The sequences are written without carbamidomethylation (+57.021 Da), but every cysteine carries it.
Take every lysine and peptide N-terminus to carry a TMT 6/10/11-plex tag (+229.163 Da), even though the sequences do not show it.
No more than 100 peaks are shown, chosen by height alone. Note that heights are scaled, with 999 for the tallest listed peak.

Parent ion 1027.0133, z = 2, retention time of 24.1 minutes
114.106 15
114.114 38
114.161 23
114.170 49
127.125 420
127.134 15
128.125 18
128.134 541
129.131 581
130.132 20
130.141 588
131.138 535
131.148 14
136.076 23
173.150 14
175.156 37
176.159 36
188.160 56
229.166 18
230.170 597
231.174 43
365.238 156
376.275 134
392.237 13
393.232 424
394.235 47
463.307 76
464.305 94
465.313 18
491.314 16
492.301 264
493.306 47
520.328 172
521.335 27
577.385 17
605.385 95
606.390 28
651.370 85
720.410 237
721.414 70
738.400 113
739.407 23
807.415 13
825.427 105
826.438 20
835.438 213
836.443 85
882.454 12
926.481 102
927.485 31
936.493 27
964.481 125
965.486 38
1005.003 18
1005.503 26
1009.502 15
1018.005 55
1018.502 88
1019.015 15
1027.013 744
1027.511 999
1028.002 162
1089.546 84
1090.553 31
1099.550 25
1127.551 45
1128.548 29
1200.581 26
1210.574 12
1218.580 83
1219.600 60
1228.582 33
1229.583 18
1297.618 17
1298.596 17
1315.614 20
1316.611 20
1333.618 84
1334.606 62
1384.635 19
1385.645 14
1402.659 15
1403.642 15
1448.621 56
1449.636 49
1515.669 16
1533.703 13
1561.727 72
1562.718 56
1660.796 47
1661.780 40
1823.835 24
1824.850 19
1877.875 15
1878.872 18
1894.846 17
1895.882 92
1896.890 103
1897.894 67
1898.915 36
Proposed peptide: YVLDDEYTSSMGSK
Confidence: 0.99
Mods: only the fixed ones
Precursor error: -0.3 ppm
Bonds covered: 13 of 13
Neutral mass: 2052.012 Da
Ions assigned: 127.125 reporter ion; 127.134 reporter ion; 128.125 reporter ion; 128.134 reporter ion; 129.131 reporter ion; 130.132 reporter ion; 130.141 reporter ion; 131.138 reporter ion; 131.148 reporter ion; 136.076 Y immonium; 230.170 cleaved tag; 231.174 cleaved tag M+1; 365.238 a1; 376.275 y1; 393.232 b1; 394.235 b1 M+1; 463.307 y2; 464.305 a2; 465.313 a2 M+1; 492.301 b2; 493.306 b2 M+1; 520.328 y3; 521.335 y3 M+1; 577.385 a3; 605.385 b3; 606.390 b3 M+1; 651.370 y4; 720.410 b4; 721.414 b4 M+1; 738.400 y5; 739.407 y5 M+1; 807.415 y6-H2O; 825.427 y6; 826.438 y6 M+1; 835.438 b5; 836.443 b5 M+1; 926.481 y7; 927.485 y7 M+1; 964.481 b6; 965.486 b6 M+1; 1018.005 parent-H2O++; 1018.502 parent-NH3++; 1027.013 parent++; 1027.511 parent++ M+1; 1089.546 y8; 1090.553 y8 M+1; 1099.550 a7; 1127.551 b7; 1128.548 b7 M+1; 1200.581 y9-H2O; 1210.574 b8-H2O; 1218.580 y9; 1228.582 b8; 1229.583 b8 M+1; 1297.618 b9-H2O; 1315.614 b9; 1316.611 b9 M+1; 1333.618 y10; 1384.635 b10-H2O; 1385.645 b10-H2O M+1; 1402.659 b10; 1448.621 y11; 1449.636 y11 M+1; 1515.669 b11-H2O; 1533.703 b11; 1561.727 y12; 1562.718 y12 M+1; 1660.796 y13

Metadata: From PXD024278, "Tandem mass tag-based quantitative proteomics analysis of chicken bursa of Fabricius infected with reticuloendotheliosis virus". This one is from Gallus gallus. Conditions of this sample: strain: specific-pathogen-free chicken; material: bursa of Fabricius; fraction: 8. Protein digestion was performed with trypsin. These are HCD spectra acquired on Q Exactive Plus.